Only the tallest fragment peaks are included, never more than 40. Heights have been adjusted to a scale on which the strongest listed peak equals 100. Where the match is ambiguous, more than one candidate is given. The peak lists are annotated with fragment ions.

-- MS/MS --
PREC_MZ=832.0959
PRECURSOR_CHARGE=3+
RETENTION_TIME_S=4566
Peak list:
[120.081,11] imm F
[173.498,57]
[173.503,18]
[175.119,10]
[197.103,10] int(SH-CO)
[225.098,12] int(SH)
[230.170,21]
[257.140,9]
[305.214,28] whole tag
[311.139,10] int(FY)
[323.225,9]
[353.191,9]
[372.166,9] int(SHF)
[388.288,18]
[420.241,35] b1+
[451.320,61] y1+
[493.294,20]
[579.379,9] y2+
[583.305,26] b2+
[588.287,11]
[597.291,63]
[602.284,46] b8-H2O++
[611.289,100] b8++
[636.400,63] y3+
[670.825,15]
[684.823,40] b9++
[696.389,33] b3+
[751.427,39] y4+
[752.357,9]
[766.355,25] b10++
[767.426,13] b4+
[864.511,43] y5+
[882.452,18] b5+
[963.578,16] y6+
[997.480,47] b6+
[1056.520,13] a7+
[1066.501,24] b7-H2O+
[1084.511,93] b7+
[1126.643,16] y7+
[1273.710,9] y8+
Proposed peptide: (tmtpro)-DYIADDSHFYVLDGQK(tmtpro) (firm)
Elemental formula: C101[13C]14H170N22[15N]4O35 | Theoretical neutral mass: 2493.2673 Da | Share of listed intensity explained: 76% | Cleavages seen: 15 of 15 | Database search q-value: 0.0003 | From protein: Sodium channel protein type 3 subunit alpha (Scn3a, P08104) | Species: Rattus norvegicus

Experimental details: Sample origin: Rattus norvegicus. Experimental condition: material: whole brain. Proteins were digested with trypsin. The instrument in this experiment was Orbitrap Fusion; ions were fragmented by HCD.